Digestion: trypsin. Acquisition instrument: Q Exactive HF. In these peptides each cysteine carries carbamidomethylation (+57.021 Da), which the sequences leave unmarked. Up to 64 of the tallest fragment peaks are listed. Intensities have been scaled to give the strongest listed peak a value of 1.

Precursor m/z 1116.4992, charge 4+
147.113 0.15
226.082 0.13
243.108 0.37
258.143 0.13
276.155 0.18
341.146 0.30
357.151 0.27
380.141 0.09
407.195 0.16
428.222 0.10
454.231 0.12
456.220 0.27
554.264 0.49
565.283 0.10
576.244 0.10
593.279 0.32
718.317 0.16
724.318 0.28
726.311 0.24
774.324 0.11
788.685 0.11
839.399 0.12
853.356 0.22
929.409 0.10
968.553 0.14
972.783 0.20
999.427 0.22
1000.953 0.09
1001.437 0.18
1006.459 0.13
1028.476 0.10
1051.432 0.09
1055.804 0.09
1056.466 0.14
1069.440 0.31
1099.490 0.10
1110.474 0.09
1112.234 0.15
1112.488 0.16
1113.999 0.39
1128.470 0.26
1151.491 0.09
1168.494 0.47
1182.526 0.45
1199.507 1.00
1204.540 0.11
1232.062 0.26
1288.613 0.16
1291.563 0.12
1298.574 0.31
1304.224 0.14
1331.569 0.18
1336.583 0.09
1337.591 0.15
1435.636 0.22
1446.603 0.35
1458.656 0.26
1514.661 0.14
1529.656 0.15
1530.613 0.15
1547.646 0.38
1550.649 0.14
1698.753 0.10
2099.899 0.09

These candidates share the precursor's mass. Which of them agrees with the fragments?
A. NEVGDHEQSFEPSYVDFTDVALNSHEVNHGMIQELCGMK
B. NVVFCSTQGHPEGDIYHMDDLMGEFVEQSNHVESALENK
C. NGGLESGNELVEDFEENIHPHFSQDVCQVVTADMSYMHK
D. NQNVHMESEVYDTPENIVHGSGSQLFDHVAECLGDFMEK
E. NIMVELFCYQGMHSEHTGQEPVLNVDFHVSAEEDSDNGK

The answer is NQNVHMESEVYDTPENIVHGSGSQLFDHVAECLGDFMEK, option D. b and y ions matched in the spectrum: 1 for A, 1 for B, 4 for C, 36 for D and 4 for E.

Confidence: 99%
Marked peaks:
147.11,y1
226.08,b2-17
243.11,b2
258.14,y2-18
276.16,y2
341.15,internal PEN
357.15,b3
407.20,y3
428.22,a4
454.23,internal PENI
456.22,b4
554.26,y4
565.28,a5
576.24,b5-17
593.28,b5
718.32,y12^2+
724.32,b6
726.31,y6
774.32,b13^2+
788.69,y21^3+
839.40,y7
853.36,b7
972.78,y26^3+
999.43,y8
1006.46,y27^3+
1051.43,b9-18
1055.80,b28^3+
1069.44,b9
1110.47,y9-18
1112.23,prec-17^4+
1112.49,prec-17^4+ isotope
1114.00,y20^2+
1128.47,y9
1151.49,b10-17
1168.49,b10
1182.53,y21^2+
1199.51,y10
1232.06,y22^2+
1288.61,y23^2+
1298.57,y11
1331.57,b11
1336.58,y35^3+
1435.64,y12
1446.60,b12
1458.66,y26^2+
1514.66,b27^2+
1530.61,b13-17
1547.65,b13
1550.65,y13